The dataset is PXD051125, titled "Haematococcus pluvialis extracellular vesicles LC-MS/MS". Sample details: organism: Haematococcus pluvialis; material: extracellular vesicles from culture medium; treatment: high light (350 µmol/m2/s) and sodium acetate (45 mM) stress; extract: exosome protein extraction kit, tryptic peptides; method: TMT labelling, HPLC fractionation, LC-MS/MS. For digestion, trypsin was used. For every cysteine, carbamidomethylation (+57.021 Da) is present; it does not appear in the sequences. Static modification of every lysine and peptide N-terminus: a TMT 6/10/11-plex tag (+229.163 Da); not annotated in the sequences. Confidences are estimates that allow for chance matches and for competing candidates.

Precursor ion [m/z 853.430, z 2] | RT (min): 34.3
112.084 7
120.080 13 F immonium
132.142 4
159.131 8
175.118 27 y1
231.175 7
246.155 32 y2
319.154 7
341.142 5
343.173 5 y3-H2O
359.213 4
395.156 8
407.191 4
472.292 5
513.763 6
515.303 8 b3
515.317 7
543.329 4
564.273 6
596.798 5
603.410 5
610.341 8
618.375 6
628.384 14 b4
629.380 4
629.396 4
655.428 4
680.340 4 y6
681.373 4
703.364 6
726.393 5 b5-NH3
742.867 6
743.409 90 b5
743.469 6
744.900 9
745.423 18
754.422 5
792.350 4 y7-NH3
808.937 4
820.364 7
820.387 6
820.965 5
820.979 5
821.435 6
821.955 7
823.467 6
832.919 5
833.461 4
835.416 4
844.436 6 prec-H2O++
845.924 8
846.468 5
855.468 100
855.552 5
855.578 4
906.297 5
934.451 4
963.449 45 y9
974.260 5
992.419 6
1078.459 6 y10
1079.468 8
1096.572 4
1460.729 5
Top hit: GDIIN[Deamidated]GPEFTADAR
Estimated confidence: low, 55%
Competing matches: anything else, low, 45%
Observed mass: 1704.845 Da